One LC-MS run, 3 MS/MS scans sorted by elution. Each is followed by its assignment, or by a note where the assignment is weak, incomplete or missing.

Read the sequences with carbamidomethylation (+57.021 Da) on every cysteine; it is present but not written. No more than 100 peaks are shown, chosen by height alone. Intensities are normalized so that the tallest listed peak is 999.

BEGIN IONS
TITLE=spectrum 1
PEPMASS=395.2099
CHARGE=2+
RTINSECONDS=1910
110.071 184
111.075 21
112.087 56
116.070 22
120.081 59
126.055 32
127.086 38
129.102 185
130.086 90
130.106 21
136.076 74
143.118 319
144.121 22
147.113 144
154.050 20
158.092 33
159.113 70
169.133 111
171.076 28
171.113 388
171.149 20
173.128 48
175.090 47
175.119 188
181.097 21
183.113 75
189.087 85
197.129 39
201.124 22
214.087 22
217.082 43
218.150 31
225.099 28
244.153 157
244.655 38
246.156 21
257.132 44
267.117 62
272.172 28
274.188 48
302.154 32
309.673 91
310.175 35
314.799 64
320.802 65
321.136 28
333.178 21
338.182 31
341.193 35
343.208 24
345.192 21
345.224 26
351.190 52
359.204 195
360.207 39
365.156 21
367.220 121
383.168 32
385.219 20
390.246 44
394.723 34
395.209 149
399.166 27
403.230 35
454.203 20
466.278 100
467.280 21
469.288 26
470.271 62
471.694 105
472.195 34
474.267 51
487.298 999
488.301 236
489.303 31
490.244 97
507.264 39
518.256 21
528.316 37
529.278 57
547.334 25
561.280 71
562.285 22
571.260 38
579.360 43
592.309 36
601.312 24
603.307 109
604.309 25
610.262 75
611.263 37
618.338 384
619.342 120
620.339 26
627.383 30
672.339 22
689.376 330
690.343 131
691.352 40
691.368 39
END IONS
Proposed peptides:
1. VSEEVAR - probable, 90%
Mods: none
Formula: C32H56N10O13
Theoretical neutral mass: 788.4028 Da
Share of listed intensity explained: 12%
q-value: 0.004
What each peak is: 175.119: y1, 246.156: y2, 345.224: y3, 474.267: y4, 603.307: y5, 690.343: y6, 158.092: y1-NH3, 159.113: a2, 395.209: precursor^2, 112.087: R-NH3 immonium, 604.309: y5 isotope, 691.352: y6 isotope

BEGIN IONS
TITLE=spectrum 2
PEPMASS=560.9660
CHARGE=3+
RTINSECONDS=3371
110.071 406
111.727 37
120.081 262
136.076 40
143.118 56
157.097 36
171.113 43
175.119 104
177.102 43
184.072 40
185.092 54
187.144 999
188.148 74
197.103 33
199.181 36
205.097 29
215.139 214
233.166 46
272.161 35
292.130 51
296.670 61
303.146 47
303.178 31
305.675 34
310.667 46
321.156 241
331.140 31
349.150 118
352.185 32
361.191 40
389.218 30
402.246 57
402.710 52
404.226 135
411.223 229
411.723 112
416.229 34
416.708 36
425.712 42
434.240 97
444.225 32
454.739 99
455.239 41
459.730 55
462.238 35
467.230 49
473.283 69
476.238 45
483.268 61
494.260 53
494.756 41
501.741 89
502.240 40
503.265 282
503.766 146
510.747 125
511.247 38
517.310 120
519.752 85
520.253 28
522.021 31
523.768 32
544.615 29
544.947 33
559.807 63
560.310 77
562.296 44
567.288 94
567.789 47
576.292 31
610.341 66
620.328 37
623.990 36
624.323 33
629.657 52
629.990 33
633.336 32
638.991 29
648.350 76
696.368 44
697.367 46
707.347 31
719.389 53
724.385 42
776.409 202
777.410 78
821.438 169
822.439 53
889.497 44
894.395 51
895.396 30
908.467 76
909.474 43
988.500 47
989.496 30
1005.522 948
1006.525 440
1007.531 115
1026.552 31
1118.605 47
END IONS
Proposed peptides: unassigned
Some peaks fit a peptide that may have been co-isolated: GRPATHTETSILFHTQHLGAMLTQR, 5+, precursor 561.49. Ions: 175.119: y1, 303.178: y2, 404.226: y3, 483.268: b5, 517.310: y4, 620.328: b6, 648.350: y5, 719.389: y6, 776.409: y7, 889.497: y8, 1026.552: y9

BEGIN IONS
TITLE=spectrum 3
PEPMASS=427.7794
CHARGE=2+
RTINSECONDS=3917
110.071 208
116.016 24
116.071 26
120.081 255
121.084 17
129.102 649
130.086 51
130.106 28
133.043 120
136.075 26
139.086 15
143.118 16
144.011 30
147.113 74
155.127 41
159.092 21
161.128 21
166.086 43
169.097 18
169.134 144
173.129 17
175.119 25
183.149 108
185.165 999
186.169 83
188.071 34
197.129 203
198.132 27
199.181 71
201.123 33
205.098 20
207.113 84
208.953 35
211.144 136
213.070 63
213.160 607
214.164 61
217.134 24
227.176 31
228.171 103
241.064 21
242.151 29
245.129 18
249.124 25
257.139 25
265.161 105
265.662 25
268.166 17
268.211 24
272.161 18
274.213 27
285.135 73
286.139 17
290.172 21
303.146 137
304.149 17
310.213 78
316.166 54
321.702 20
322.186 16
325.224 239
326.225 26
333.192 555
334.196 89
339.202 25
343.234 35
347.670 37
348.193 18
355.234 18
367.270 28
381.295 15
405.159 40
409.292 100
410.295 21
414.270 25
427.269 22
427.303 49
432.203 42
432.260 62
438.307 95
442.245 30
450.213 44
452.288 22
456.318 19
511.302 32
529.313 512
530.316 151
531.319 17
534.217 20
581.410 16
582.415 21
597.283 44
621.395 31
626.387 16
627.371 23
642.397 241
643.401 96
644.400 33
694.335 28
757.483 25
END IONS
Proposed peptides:
1. VIIPVKW - likely, 75%
What each peak is: 205.098: y1, 333.192: y2, 432.260: y3, 529.313: y4, 265.161: y4^2, 642.397: y5, 321.702: y5^2, 213.160: b2, 316.166: y2-NH3, 511.302: y4-H2O, 185.165: a2, 169.134: internal-PV-CO, 183.149: internal-IP-CO, 197.129: internal-PV, 199.181: internal-II-CO, 211.144: internal-IP, 227.176: internal-II, 228.171: internal-VK, 310.213: internal-IPV, 325.224: internal-PVK, 438.307: internal-IPVK, 159.092: W immonium, 186.169: a2 isotope, 198.132: internal-PV isotope, 214.164: b2 isotope, 265.662: y4^2 isotope, 326.225: internal-PVK isotope, 334.196: y2 isotope, 530.316: y4 isotope, 531.319: y4 2nd isotope, 643.401: y5 isotope, 644.400: y5 2nd isotope

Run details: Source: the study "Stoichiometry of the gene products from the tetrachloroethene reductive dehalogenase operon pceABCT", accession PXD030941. Sample organism: Dehalobacter restrictus. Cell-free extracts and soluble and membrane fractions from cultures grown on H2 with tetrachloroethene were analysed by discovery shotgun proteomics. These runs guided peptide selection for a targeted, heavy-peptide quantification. Sonication lysis, ultracentrifugation into soluble and membrane fractions, RapiGest, reduction/alkylation, Trypsin/LysC digestion, C18 stage tip; nanoLC C18 150 min gradient on Orbitrap Exploris 480, DDA top10 HCD. Proteolysis was carried out with trypsin. MS/MS on Orbitrap Exploris 480, fragmentation by HCD.